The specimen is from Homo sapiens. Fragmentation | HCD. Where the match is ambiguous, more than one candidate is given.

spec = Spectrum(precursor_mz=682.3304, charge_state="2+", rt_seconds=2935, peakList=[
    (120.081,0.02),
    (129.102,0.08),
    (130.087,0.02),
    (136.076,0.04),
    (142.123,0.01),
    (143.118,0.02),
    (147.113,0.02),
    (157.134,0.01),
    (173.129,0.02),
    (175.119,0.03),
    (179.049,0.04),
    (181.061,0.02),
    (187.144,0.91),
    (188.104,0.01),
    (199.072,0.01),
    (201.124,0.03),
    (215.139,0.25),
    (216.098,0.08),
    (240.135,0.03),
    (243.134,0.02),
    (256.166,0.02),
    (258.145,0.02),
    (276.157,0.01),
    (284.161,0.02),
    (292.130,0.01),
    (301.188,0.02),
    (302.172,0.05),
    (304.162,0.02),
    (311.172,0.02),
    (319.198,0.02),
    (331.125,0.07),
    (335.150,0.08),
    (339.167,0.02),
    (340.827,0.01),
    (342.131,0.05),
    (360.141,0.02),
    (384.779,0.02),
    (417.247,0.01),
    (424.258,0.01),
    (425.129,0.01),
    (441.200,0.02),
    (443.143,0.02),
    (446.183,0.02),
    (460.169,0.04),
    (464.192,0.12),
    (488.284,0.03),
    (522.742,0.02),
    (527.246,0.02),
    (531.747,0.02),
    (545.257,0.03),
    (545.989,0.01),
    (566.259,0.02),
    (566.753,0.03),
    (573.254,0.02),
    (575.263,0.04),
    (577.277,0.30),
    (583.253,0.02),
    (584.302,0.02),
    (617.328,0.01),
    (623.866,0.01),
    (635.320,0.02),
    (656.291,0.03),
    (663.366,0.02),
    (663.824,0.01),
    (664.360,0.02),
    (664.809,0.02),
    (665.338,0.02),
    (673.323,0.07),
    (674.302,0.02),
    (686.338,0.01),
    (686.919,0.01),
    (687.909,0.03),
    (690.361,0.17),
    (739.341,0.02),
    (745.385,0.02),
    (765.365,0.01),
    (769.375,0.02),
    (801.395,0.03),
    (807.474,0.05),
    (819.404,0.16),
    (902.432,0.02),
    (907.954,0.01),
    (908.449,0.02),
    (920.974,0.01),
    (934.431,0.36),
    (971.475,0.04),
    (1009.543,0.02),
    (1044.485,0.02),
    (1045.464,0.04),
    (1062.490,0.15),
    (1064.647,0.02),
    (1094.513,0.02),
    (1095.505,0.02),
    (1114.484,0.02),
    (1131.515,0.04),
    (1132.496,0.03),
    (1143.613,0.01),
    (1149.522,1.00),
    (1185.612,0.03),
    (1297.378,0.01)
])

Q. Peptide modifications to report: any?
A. Yes. What should be reported: carbamidomethylation on C11.

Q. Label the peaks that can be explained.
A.
- 179.049: y1
- 335.150: y2
- 464.192: y3
- 577.277: y4
- 690.361: y5
- 819.404: y6
- 934.431: y7
- 1062.490: y8
- 531.747: y8++
- 1149.522: y9
- 575.263: y9++
- 215.139: b2
- 302.172: b3
- 545.257: b5
- 674.302: b6
- 1185.612: b10
- 446.183: y3-H2O
- 801.395: y6-H2O
- 1044.485: y8-H2O
- 1045.464: y8-NH3
- 522.742: y8-H2O++
- 1131.515: y9-H2O
- 1132.496: y9-NH3
- 566.259: y9-H2O++
- 566.753: y9-NH3++
- 284.161: b3-H2O
- 527.246: b5-H2O
- 656.291: b6-H2O
- 769.375: b7-H2O
- 584.302: b10-H2O++
- 187.144: a2
- 673.323: p-H2O++
- 173.129: int(IS-CO)
- 188.104: int(SQ-CO)
- 201.124: int(IS)
- 216.098: int(SQ)
- 243.134: int(EI)
- 331.125: int(SQD)
- 460.169: int(SQDE)

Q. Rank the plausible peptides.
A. {"TISQDEILERC[Carbamidomethyl]": "99%"}

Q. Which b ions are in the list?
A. b2, b3, b5, b6 and b10.

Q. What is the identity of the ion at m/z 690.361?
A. m/z 690.361 is assigned as y5, that is, the last 5 residues (ILERC), charge 1+.